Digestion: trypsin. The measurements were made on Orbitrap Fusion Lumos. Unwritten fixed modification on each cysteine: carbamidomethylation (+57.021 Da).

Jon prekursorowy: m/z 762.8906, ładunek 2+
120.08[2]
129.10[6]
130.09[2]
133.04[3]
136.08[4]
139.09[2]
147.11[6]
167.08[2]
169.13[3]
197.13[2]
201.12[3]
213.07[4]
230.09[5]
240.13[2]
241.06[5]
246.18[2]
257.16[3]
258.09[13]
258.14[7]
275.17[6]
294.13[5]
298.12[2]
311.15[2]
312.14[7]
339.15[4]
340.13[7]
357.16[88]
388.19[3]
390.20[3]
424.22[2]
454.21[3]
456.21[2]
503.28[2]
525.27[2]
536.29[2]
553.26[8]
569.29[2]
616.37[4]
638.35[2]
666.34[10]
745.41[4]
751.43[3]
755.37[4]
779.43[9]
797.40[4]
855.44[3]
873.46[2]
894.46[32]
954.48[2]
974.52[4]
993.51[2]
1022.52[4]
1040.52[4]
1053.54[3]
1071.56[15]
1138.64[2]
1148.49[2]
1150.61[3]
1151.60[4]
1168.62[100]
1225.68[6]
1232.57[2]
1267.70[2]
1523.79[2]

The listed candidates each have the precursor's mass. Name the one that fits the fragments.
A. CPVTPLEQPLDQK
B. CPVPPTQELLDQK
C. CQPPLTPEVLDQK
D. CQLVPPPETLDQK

CPVPPTQELLDQK, listed as B. The b and y ion matches total 9 for A, 14 for B, 5 for C and 5 for D.

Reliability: 99%
Peak identities:
y10: 1168.62
b3: 357.16
y9: 1071.56
b2: 258.09
PPTQEL internal: 666.34
PPTQE internal: 553.26
y2-NH3: 258.14
y2: 275.17
y1-H2O: 129.10
y1: 147.11
a2: 230.09
b3-H2O: 339.15
y8: 974.52
y5: 616.37
y6: 745.41
y10-NH3: 1151.60
y2-H2O: 257.16
y3: 390.20
b4: 454.21
PV-CO internal: 169.13
y10-H2O: 1150.61
a1: 133.04
y4: 503.28
y1-NH3: 130.09
PPTQ internal: 424.22
PTQE internal: 456.21
y7: 873.46
PTQEL internal: 569.29
PV internal: 197.13
y9(2+): 536.29